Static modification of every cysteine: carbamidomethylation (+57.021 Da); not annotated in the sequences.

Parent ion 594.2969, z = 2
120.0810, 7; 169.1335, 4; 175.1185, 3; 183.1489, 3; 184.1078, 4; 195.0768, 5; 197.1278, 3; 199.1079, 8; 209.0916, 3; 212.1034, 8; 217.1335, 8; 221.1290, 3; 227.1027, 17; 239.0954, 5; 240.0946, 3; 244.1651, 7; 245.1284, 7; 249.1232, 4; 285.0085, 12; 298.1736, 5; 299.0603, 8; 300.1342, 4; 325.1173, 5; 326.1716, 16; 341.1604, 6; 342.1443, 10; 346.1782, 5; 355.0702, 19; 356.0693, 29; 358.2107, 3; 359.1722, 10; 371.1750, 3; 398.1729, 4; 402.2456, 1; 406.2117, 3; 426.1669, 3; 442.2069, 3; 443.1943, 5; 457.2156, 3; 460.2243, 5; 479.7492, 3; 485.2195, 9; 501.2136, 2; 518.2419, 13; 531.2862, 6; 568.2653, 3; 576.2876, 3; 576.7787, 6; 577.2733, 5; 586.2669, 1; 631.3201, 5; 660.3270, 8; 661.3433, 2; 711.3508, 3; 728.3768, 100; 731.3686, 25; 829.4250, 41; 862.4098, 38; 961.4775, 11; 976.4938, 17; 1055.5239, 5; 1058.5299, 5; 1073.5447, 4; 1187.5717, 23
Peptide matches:
  NPFTPICNPK | confident
PTMs: only the fixed ones | Elemental formula: C53H82N14O15S | Theoretical neutral mass: 1186.5805 Da | Share of listed intensity explained: 53% | Protein: 60S ribosomal export protein NMD3 (LOC113500737, A0A7E5W9V3) | Location: 303-312 | Protein's organism: Trichoplusia ni | Order taken from the database: P9-K10
Matched peaks:
120.0810, 7 "imm(F)"; 169.1335, 4 "none"; 175.1185, 3 "none"; 183.1489, 3 "none"; 184.1078, 4 "a2+"; 195.0768, 5 "b2-NH3+"; 197.1278, 3 "none"; 199.1079, 8 "int. TP"; 209.0916, 3 "none"; 212.1034, 8 "b2+"; 217.1335, 8 "int. PF-CO"; 221.1290, 3 "int. FT-CO"; 227.1027, 17 "none"; 239.0954, 5 "none"; 240.0946, 3 "none"; 244.1651, 7 "y2+"; 245.1284, 7 "int. PF"; 249.1232, 4 "int. FT"; 285.0085, 12 "none"; 298.1736, 5 "none"; 299.0603, 8 "none"; 300.1342, 4 "none"; 325.1173, 5 "none"; 326.1716, 16 "none"; 341.1604, 6 "b3-H2O+"; 342.1443, 10 "b3-NH3+"; 346.1782, 5 "int. PFT"; 355.0702, 19 "none"; 356.0693, 29 "none"; 358.2107, 3 "y3+"; 359.1722, 10 "b3+"; 371.1750, 3 "int. PIC"; 398.1729, 4 "none"; 402.2456, 1 "none"; 406.2117, 3 "y7-H2O++"; 426.1669, 3 "none"; 442.2069, 3 "b4-H2O+"; 443.1943, 5 "b4-NH3+"; 457.2156, 3 "none"; 460.2243, 5 "b4+"; 479.7492, 3 "y8-H2O++"; 485.2195, 9 "int. PICN"; 501.2136, 2 "y4-NH3+"; 518.2419, 13 "y4+"; 531.2862, 6 "none"; 568.2653, 3 "none"; 576.2876, 3 "none"; 576.7787, 6 "none"; 577.2733, 5 "none"; 586.2669, 1 "none"; 631.3201, 5 "y5+"; 660.3270, 8 "none"; 661.3433, 2 "none"; 711.3508, 3 "y6-NH3+"; 728.3768, 100 "y6+"; 731.3686, 25 "none"; 829.4250, 41 "y7+"; 862.4098, 38 "none"; 961.4775, 11 "none"; 976.4938, 17 "y8+"; 1055.5239, 5 "y9-H2O+"; 1058.5299, 5 "none"; 1073.5447, 4 "y9+"; 1187.5717, 23 "none"

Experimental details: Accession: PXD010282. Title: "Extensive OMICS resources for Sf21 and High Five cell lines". Species listed for the study: Spodoptera frugiperda and Trichoplusia ni. Peptides were produced with trypsin as the protease. Fragment m/z values are singly charged equivalents where a charge could be assigned, and as recorded otherwise.